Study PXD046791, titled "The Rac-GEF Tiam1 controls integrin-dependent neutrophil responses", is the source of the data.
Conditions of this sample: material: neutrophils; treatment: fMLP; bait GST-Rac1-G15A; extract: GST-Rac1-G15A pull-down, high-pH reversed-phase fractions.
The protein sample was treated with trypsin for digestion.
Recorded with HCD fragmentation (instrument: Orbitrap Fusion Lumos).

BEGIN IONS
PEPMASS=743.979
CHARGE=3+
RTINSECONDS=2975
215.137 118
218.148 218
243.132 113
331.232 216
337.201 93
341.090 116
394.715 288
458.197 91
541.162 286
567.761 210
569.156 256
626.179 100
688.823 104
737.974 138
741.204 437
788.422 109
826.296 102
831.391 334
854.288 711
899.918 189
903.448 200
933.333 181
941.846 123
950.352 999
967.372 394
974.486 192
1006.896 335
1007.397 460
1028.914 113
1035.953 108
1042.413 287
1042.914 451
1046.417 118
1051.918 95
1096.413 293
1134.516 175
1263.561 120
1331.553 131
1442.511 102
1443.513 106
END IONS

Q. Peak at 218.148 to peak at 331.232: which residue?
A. Observed 113.084, residue mass 113.084, matched to leucine or isoleucine (L/I).

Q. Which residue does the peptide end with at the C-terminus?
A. K, lysine.

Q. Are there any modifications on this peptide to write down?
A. Reportable modification: yes; cyclisation to pyroglutamate on the N-terminus, carbamidomethylation on C2, carbamidomethylation on C3 and carbamidomethylation on C10.

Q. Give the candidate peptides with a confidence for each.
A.
  [-18.0106]-EC[+57.0215]C[+57.0215]HGDLLEC[+57.0215]ADDRADLAK, 90%

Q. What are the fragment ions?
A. y2 218.148, y3 331.232, y6^2+ 337.201, y7 788.422, y7^2+ 394.715, y8 903.448, y9 974.486, y10 1134.516, y10^2+ 567.761, y11 1263.561, y12^2+ 688.823, y15^2+ 831.391, y16^2+ 899.918, b4 569.156, b5 626.179, b6 741.204, b7 854.288, b8 967.372, b9 1096.413, b12 1442.511, b16^2+ 950.352, b17^2+ 1006.896, b18^2+ 1042.413, b16-NH3^2+ 941.846, a4 541.162, a7 826.296, p-H2O^3+ 737.974, int LE-CO 215.137, int LE 243.132, int ADDR 458.197, b17^2+ iso1 1007.397, b18^2+ iso1 1042.914, b12 iso1 1443.513